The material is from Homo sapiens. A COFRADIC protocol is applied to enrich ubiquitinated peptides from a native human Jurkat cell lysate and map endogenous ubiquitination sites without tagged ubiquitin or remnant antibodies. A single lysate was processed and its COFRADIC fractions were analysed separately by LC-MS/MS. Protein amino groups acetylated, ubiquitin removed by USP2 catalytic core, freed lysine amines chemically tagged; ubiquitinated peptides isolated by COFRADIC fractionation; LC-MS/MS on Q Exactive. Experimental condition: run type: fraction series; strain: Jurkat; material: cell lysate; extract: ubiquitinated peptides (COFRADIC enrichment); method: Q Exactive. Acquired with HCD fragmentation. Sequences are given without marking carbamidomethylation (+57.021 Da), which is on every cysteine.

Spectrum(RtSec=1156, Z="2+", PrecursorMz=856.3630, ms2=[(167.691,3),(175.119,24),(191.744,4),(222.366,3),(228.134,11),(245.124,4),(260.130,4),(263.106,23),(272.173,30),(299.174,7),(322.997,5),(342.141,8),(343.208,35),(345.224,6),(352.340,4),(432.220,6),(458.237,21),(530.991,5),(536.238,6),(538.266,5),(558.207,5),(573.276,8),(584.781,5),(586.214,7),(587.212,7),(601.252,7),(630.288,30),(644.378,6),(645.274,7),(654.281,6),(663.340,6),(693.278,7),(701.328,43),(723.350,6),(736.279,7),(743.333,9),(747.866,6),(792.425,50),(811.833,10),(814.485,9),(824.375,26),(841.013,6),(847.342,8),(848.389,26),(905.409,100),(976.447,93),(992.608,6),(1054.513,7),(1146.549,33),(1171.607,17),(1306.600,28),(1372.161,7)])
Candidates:
#1 N[+0.9840]GSGMCKAGFAGDDAPR - near certain
PTMs: deamidation on N1 | Calculated mass: 1710.7090 Da | Intensity explained: 51% | Backbone bonds with an ion: 9 of 16 | Stretches of unproven order: N1-K7, G12-D13
Marked peaks: y1 at 175.119; y2 at 272.173; y3 at 343.208; y4 at 458.237; y6 at 630.288; y7 at 701.328; b7 at 736.279; precursor-H2O++ at 847.342; y8 at 848.389; y9 at 905.409; y10 at 976.447